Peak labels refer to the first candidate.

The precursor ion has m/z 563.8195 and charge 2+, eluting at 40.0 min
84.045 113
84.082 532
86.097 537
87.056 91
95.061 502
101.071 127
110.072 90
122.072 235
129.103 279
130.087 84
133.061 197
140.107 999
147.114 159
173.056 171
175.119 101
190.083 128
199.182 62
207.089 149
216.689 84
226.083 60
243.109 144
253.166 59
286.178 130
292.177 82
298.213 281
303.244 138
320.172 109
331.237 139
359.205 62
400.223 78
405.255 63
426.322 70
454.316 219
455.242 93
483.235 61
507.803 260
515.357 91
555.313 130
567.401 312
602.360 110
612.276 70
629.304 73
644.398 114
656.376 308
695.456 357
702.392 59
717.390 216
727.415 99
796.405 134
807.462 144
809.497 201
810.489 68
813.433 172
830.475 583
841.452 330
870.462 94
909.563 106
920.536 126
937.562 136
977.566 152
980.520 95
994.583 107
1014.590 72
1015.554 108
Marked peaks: Q-NH3 immonium (84.045), L/I immonium (86.097), N immonium (87.056), Q immonium (101.071), y1 (133.061), y2-NH3 (173.056), y2 (190.083), b2-NH3 (253.166), internal AIL (298.213), b7++ (405.255), a4 (426.322), b4 (454.316), p-NH3++ (555.313), b5 (567.401), b6 (695.456), b7 (809.497), a8 (909.563), b8-NH3 (920.536), b8 (937.562), b9 (994.583)
Putative peptide: LRAILQNQGN (very strong, 99%)
Elemental formula: C47H83N17O15
Theoretical neutral mass: 1125.6255 Da
Share of listed intensity explained: 31%
Measured neutral mass: 1125.624 Da
Residues the ladder does not order: L1-I4

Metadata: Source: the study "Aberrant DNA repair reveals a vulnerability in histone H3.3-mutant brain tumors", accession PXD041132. Species of origin: Homo sapiens. Recorded for this sample: strain: U2OS; material: cells (histone gel bands from total extract). The proteins had been digested by trypsin. Instrument: Q Exactive HF; fragmentation: HCD.